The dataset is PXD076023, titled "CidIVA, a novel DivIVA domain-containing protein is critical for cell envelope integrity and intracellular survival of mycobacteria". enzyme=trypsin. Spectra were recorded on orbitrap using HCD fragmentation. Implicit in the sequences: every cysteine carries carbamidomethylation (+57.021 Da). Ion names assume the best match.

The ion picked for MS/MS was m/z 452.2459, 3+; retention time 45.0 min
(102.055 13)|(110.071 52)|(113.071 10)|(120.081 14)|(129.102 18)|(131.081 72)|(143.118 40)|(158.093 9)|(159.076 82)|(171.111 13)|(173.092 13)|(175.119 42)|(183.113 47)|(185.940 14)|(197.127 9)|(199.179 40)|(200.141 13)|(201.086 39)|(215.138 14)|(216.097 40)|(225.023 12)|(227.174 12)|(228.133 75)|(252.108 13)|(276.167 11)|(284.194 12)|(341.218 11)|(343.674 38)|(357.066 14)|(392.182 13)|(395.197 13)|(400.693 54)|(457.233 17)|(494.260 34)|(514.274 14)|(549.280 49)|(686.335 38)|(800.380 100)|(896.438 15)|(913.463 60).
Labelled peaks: y1 +R at 175.119, y2 +T at 276.167, y4 +CI at 549.280, y5 +H at 686.335, y5^2 at 343.674, y6 +N at 800.380, y6^2 at 400.693, y7 +L at 913.463, y7^2 at 457.233, b2 +TG at 159.076, b3 +G at 216.097, y1-NH3 at 158.093, y6-NH3^2 at 392.182, y7-NH3 at 896.438, a2 at 131.081, internal GL-CO at 143.118, internal GL at 171.111, internal IT-H2O at 197.127, internal LL-CO at 199.179, internal LN-CO at 200.141, internal IT at 215.138, internal LL at 227.174, internal LN at 228.133, internal NH at 252.108, internal GLL at 284.194, internal LLN at 341.218, imm. H at 110.071
ID: TGGLLLNHCITR
Confidence in the match: 99%
Alternative assignments: -
Modified residues: only the fixed ones
Formula: C57H99N19O17S
Calculated monoisotopic mass: 1353.7187 Da
Mass error: -2.1 ppm
Explained intensity: 79%
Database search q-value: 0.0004